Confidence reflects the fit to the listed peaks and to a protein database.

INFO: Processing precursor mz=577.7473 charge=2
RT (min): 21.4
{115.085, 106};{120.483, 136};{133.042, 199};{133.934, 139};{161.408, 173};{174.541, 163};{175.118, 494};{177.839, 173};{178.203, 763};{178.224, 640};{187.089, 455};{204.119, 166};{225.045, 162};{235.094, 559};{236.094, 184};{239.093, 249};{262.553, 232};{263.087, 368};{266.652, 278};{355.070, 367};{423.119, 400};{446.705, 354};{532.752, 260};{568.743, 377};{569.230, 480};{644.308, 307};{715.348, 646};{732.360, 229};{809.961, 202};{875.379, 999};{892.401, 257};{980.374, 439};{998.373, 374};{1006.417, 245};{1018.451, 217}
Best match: MMC(cam)AESNRR
Confidence: strong, 90%
Modified residues: carbamidomethylation on C3; Chemical formula: C42H75N17O15S3; Calculated monoisotopic mass: 1153.4791 Da; Error: +0.8 ppm; Cleavages seen: 4 of 8; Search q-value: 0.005; Protein's organism: Macaca mulatta; Residues the ladder does not order: A4-E5, S6-R8
Peak annotations:
133.042,imm C(cam)
175.118,y1
235.094,a2
263.087,b2
266.652,y4(2+)
423.119,b3
446.705,y7(2+)
568.743,prec-18(2+)
569.230,prec-17(2+)
644.308,y5-17
715.348,y6-17
875.379,y7-17
892.401,y7
980.374,b8
1006.417,y8-17

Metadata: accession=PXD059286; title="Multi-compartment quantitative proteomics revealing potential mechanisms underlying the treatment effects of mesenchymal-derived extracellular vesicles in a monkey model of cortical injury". The biological source of the sample is Macaca mulatta. The sample: material: depleted plasma; health: cortical injury of primary motor cortex; time: 14 days after injury (before second infusion). The digestion used trypsin. Acquisition details: instrument Orbitrap Fusion Lumos, fragmentation HCD.